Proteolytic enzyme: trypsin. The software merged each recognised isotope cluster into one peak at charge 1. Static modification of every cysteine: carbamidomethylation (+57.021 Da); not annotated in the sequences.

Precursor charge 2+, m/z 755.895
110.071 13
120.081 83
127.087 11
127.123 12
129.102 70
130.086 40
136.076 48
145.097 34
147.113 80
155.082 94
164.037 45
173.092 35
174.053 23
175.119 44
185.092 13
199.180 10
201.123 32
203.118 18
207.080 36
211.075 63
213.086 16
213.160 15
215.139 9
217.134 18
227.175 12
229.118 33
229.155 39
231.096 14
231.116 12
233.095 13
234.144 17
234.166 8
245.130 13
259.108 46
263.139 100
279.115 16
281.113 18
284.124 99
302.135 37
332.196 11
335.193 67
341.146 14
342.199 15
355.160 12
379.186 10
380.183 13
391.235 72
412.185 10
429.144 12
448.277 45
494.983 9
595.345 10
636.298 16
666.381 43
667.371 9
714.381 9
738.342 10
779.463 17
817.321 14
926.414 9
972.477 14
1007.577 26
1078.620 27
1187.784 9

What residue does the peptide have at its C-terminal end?
Lysine, written K.

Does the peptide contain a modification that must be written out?
No, none to report.

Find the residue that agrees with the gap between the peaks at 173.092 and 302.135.
The observed gap, 129.043, agrees with the residue mass of glutamate (E), 129.043.

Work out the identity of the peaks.
147.113 = y1 +K, 234.144 = y2 +S, 335.193 = y3 +T, 448.277 = y4 +L, 595.345 = y5 +F, 666.381 = y6 +A, 779.463 = y7 +L, 1007.577 = y9 +DL, 1078.620 = y10 +A, 173.092 = b2 +AT, 302.135 = b3 +E, 129.102 = y1-H2O, 130.086 = y1-NH3, 155.082 = b2-H2O, 284.124 = b3-H2O, 145.097 = a2, 199.180 = LL-CO internal, 201.123 = DL-CO internal, 213.086 = TE-H2O internal, 215.139 = LT internal, 227.175 = LL internal, 229.118 = DL internal, 231.096 = TE internal, 332.196 = LAF internal, 120.081 = immonium F

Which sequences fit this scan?
ATEMADLLAFLTSK (confident)

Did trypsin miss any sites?
No site was missed.

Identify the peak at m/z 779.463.
m/z 779.463, ion y7, the last 7 residues (LAFLTSK), charge 1+.